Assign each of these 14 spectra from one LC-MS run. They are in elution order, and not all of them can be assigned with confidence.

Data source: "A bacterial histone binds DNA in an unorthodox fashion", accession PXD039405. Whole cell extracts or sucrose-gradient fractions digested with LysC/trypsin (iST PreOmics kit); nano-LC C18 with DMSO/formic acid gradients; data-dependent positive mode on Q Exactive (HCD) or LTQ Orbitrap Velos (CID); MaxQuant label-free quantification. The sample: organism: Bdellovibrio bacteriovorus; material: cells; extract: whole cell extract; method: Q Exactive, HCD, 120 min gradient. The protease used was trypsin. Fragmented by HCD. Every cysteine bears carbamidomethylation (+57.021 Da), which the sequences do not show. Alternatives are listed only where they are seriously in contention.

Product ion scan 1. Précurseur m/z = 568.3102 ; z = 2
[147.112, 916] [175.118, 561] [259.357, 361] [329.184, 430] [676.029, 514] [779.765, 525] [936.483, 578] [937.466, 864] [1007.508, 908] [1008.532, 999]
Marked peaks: 147.112 y1, 936.483 y7, 1007.508 y8, 329.184 b3
Top candidate: KAEDRELFK
Match confidence: leaning

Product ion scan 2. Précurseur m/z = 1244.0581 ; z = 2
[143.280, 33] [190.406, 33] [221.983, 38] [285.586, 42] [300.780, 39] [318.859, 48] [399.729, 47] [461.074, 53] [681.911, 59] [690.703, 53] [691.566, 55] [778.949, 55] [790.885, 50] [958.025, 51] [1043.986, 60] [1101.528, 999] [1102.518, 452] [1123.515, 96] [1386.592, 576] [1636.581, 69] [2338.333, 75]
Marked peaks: -
Top candidate: none found

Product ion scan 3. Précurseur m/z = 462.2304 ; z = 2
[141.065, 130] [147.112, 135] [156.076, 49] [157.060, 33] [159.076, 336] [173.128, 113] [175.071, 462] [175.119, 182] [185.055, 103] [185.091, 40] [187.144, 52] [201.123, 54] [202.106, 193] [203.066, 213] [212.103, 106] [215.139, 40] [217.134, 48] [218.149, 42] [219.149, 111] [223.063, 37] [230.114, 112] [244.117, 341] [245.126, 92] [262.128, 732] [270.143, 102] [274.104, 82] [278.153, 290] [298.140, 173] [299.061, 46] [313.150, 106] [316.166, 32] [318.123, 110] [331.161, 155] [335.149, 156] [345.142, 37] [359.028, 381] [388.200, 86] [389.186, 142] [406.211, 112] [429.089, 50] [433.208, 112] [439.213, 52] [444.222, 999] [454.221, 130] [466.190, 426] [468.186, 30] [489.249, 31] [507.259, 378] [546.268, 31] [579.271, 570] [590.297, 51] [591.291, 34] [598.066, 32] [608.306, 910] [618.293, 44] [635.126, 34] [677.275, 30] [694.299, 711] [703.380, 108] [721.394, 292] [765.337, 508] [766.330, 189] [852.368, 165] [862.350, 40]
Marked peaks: 147.112 y1, 278.153 y2, 406.211 y3, 507.259 y4, 608.306 y5, 721.394 y6, 203.066 b2, 388.200 y3-H2O, 389.186 y3-NH3, 489.249 y4-H2O, 245.126 y4-H2O²⁺, 590.297 y5-H2O, 703.380 y6-H2O, 185.055 b2-H2O, 298.140 b3-H2O, 175.071 a2, 313.150 int. TTQ-H2O, 331.161 int. TTQ
Top candidate: DSLTTQMK
Match confidence: confident
Mods: none | Calculated monoisotopic mass: 922.4430 Da | Precursor mass error: +3.5 ppm | Backbone bonds with an ion: 6 of 7 | Protein: Carbamoyl phosphate synthase large subunit (carB, A0A1Z3NB39) | Organism: Bdellovibrio bacteriovorus
Apparently also in the isolation window: ASADLMCR [z=2] - 159.076 b2, 175.119 y1, 230.114 b3, 335.149 y2, 345.142 b4, 466.190 y3, 579.271 y4, 694.299 y5, 765.337 y6, 852.368 y7

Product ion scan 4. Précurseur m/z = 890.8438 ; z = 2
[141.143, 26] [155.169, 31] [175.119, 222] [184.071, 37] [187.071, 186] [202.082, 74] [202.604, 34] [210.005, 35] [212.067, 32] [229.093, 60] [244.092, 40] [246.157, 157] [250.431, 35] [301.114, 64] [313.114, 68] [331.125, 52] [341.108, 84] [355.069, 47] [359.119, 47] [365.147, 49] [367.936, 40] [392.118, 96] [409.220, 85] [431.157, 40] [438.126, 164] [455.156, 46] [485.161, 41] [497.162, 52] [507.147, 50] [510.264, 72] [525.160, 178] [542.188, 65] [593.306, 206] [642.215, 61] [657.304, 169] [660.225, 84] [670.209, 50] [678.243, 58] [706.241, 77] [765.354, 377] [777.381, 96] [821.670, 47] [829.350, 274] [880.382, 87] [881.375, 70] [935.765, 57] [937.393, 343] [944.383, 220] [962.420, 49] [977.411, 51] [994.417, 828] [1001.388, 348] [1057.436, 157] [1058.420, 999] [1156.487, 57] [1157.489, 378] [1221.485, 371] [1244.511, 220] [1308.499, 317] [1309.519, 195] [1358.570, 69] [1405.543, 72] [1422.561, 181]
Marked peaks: -
Top candidate: unassigned

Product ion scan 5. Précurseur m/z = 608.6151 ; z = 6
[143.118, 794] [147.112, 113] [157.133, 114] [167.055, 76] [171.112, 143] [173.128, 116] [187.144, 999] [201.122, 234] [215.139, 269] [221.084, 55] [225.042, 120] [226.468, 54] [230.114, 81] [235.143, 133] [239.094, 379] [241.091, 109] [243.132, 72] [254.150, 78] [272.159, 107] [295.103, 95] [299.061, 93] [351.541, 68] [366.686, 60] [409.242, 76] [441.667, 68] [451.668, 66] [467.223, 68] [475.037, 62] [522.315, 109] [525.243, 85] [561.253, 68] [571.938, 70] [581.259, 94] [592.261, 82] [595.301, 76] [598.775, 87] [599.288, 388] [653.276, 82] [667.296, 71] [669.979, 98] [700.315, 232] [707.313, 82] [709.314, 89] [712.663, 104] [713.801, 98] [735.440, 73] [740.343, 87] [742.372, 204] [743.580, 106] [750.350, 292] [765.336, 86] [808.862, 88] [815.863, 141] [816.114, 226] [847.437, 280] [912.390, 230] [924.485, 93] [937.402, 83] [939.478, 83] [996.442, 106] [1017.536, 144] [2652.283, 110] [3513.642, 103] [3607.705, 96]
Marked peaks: -
Top candidate: unidentified

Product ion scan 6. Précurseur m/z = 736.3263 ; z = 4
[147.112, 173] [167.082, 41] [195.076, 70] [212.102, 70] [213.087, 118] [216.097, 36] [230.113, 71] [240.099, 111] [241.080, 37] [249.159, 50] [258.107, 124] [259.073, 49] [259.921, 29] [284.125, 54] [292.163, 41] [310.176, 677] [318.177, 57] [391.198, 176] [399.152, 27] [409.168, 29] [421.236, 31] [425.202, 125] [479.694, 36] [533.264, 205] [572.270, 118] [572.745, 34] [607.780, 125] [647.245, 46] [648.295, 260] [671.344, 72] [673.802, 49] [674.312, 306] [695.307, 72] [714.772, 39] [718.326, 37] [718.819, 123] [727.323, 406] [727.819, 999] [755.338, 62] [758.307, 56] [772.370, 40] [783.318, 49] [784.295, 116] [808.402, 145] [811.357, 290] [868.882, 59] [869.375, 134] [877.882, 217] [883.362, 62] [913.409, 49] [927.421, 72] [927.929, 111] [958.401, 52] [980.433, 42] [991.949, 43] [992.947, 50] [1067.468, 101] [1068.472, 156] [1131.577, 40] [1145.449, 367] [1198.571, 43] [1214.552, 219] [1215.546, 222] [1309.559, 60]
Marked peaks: -
Top candidate: unassigned

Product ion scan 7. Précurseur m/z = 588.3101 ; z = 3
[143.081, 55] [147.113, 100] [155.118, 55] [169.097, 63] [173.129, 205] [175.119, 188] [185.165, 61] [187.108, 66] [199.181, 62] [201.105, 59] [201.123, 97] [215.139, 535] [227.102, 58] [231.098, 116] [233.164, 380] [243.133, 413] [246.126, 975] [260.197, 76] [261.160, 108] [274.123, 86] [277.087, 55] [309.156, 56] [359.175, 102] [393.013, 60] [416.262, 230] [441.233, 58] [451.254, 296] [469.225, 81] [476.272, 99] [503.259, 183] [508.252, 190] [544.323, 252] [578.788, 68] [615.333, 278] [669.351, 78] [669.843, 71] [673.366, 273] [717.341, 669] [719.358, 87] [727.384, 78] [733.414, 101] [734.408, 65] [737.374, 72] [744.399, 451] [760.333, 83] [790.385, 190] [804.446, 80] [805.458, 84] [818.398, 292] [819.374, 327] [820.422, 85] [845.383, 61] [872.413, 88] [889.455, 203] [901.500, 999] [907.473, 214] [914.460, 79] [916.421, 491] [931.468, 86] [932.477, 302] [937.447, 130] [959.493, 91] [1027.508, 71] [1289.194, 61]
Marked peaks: -
Top candidate: no confident match

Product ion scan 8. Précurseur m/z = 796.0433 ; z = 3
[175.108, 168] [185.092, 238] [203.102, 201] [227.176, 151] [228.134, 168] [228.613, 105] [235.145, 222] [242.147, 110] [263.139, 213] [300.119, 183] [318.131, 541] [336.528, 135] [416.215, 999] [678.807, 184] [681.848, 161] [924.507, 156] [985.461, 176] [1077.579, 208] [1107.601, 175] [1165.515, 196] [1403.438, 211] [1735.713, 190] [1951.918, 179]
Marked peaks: -
Top candidate: not identified

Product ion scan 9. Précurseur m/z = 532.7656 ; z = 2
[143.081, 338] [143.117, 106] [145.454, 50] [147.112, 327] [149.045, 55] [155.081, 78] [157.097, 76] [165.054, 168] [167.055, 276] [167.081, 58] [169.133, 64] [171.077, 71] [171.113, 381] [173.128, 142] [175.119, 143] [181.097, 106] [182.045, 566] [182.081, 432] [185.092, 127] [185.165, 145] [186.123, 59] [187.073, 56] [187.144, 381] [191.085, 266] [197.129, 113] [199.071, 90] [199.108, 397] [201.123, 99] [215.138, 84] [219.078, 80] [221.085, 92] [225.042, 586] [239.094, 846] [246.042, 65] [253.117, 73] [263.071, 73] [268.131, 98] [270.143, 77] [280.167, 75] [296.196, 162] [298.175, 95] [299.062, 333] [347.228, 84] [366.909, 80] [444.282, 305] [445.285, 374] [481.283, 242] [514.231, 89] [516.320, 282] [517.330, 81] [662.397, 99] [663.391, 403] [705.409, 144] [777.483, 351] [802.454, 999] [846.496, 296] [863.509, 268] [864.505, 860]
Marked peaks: -
Top candidate: no confident match

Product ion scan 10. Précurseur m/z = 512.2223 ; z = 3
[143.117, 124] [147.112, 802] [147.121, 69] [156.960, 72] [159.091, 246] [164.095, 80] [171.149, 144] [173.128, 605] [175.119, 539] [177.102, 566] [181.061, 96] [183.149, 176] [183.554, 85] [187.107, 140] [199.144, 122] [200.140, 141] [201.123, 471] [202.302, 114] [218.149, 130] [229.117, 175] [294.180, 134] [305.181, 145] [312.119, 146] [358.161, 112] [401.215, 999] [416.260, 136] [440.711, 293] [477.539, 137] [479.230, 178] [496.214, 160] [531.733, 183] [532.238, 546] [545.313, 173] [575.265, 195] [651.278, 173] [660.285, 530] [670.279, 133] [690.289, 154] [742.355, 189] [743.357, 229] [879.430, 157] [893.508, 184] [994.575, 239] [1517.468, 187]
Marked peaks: -
Top candidate: unassigned

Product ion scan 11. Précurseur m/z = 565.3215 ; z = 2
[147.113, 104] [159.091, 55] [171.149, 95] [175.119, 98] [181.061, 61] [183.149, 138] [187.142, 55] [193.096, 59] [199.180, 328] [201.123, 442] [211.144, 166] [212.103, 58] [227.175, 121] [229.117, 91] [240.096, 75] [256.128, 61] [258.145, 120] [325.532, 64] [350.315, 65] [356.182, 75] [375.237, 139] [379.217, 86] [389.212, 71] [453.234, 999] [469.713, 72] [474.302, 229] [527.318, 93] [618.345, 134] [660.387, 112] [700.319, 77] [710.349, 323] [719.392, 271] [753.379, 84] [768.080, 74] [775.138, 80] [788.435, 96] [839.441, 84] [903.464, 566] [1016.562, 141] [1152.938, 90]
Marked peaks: -
Top candidate: unknown

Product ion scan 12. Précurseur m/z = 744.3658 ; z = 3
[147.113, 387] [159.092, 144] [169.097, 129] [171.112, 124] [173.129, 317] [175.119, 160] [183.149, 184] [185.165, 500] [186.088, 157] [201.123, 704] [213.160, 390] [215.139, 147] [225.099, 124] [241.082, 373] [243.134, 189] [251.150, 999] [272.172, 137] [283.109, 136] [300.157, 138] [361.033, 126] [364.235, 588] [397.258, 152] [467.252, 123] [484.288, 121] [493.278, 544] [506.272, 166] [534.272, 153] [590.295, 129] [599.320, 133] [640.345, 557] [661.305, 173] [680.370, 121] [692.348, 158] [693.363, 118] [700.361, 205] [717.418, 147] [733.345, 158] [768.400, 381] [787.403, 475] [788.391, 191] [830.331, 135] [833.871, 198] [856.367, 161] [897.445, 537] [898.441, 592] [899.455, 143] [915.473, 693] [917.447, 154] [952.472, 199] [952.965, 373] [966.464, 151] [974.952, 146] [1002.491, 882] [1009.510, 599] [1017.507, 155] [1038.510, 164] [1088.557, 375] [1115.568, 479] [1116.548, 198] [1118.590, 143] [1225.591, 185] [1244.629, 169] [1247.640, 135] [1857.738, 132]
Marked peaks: -
Top candidate: unassigned

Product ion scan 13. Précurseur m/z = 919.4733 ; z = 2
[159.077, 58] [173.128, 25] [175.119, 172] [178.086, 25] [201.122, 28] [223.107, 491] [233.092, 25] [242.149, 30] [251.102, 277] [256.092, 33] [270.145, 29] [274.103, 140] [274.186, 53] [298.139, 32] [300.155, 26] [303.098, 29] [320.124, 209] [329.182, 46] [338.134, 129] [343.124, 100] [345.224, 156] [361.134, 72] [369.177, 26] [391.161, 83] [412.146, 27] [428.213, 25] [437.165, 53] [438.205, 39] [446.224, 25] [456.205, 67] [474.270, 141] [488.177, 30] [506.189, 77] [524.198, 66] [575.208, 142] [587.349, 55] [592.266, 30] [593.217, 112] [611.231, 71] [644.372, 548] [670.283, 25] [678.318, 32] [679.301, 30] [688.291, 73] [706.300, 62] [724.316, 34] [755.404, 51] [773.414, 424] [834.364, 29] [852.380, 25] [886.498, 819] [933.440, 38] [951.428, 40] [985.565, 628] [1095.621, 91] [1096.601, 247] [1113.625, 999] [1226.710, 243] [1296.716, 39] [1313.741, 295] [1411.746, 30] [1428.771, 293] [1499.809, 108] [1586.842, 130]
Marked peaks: -
Top candidate: no reliable match

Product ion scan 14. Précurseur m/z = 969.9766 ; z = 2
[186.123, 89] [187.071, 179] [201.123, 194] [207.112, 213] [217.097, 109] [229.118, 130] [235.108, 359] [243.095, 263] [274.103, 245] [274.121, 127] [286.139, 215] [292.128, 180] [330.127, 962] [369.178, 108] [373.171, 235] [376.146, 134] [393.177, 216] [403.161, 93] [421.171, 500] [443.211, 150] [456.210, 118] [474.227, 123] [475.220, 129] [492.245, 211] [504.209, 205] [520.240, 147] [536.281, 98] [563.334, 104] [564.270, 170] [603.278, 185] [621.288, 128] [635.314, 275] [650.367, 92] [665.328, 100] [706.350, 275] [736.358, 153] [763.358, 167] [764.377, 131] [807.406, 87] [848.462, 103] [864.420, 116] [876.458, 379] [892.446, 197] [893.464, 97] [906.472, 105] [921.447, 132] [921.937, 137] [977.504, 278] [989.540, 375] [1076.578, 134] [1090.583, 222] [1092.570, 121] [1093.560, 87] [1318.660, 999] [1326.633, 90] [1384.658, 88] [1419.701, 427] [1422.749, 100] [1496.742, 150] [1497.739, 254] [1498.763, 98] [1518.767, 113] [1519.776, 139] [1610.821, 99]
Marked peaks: -
Top candidate: unidentified